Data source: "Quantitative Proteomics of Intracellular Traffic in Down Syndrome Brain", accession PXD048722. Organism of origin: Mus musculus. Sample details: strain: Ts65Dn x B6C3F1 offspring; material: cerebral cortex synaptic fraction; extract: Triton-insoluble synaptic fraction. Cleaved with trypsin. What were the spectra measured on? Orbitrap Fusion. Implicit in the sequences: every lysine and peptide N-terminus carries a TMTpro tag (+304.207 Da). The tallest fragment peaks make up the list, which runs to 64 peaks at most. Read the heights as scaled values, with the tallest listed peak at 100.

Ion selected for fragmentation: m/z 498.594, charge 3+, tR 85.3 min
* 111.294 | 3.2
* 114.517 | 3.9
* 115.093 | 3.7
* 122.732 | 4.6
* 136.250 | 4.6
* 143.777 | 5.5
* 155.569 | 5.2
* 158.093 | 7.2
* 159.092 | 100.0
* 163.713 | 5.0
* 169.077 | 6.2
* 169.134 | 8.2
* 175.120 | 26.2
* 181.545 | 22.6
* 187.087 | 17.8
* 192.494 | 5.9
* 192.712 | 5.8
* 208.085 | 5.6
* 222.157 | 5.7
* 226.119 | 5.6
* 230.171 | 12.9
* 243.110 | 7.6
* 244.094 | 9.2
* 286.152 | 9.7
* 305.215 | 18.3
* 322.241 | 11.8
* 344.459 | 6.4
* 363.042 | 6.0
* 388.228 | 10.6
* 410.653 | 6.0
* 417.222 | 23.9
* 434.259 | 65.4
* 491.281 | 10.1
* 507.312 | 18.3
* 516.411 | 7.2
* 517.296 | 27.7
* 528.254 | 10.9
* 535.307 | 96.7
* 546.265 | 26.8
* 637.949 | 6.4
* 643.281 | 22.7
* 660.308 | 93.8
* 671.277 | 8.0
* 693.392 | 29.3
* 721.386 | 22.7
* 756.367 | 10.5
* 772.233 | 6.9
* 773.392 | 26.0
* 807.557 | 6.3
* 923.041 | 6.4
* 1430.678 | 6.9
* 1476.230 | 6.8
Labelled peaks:
y1 175.120
y3 417.222
y4 546.265
y5 660.308
y6 773.392
b1 434.259
b2 535.307
b3 721.386
y1-NH3 158.093
y2-NH3 286.152
y4-H2O 528.254
y5-NH3 643.281
y6-NH3 756.367
b2-H2O 517.296
a2 507.312
a3 693.392
int(NQ) 243.110
int(NE) 244.094
imm. W 159.092
intact tag 305.215
Best match: ETWLNENQR
Confidence: 99%
PTMs: only the fixed ones; Matched intensity: 73%; Bond coverage: 7 of 8; Source protein: Spectrin beta chain, erythrocytic (Sptb, P15508); Position in protein: 427-435; Organism: Mus musculus; Order not shown by the fragments: N7-Q8